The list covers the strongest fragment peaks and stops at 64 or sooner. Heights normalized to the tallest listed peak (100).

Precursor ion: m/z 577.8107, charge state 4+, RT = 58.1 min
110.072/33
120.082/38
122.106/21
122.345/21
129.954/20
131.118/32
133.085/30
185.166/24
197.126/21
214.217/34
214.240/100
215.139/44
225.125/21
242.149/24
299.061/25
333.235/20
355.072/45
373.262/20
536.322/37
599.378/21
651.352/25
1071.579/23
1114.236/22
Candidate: LQEIAANNFVHHALVDYVVR
ID confidence: 90%
Modified residues: none; Mass error: +0.6 ppm; Backbone bonds with an ion: 5 of 19; Stretches of unproven order: L1-Q2, E3-H11, H12-V15, V18-R20
Fragment matches: 373.26 y3 | 536.32 y4 | 651.35 y5 | 1071.58 y9 | 242.15 b2 | 225.13 b2-NH3 | 110.07 immonium H | 120.08 immonium F

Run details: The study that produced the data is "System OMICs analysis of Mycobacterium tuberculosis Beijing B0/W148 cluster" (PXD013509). The sample material stems from Mycobacterium tuberculosis. Digest: trypsin. Run on Q Exactive.